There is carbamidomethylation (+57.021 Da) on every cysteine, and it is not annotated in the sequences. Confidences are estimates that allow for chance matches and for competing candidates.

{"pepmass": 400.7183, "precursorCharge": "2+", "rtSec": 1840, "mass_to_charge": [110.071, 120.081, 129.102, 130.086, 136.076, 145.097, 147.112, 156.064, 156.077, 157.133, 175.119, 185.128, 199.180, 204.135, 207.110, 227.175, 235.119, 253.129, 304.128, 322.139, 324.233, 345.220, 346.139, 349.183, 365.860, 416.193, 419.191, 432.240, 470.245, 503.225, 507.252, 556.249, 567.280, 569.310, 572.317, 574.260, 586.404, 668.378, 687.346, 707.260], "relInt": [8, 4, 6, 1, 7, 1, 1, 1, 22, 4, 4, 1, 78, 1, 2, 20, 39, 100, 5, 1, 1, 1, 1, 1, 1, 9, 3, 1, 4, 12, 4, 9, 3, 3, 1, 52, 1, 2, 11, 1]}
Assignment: LLASYPH (confidence 99%)
Modifications: none; Elemental formula: C38H57N9O10; Calculated mass: 799.4228 Da; Matched intensity: 89%; Bond coverage: 6 of 6; Organism: Homo sapiens; Measured neutral mass: 799.422 Da
Matched peaks: y1 (156.077), y2 (253.129), y3 (416.193), y4 (503.225), y5 (574.260), y6 (687.346), b2 (227.175), y2-18 (235.119), y5-18 (556.249), a2 (199.180), LA-28 internal (157.133), LA internal (185.128), ASY-18 internal (304.128), ASY internal (322.139), ASYP internal (419.191), H immonium (110.071), Y immonium (136.076)

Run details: The sample material stems from Homo sapiens. Method used for fragmentation: HCD.